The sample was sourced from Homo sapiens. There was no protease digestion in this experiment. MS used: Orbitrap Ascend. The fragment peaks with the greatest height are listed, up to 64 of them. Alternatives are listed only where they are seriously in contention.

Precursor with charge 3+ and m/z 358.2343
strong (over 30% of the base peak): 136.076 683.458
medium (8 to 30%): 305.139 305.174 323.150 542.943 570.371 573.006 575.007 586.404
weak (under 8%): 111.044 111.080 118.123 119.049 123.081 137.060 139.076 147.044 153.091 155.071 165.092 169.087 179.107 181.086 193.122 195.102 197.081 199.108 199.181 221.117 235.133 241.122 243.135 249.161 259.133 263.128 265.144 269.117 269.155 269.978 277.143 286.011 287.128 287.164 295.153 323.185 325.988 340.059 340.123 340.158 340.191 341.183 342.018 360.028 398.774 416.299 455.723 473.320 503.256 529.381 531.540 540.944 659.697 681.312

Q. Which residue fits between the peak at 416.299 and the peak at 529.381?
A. The spacing of 113.082 matches leucine or isoleucine (L/I), whose residue mass is 113.084.

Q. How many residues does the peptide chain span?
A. Its length is 9 residues.

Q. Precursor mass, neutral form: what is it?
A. Multiplying (m/z − 1.00728) by 3 gives a neutral mass of 1071.681 Da.

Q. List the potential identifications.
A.
1. YLLPGLKRL (very strong)

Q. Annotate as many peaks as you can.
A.
136.076 imm. Y
249.161 a2
398.774 y7(2+)
416.299 y3
529.381 y4
586.404 y5
683.458 y6

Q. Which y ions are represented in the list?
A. y3, y4, y5, y6 and y7.

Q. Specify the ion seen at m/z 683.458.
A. For m/z 683.458, the assignment is y6: the last 6 residues (PGLKRL), charge 1+.

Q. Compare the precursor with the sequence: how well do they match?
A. A theoretical m/z of 358.2341 puts the error at +0.6 ppm.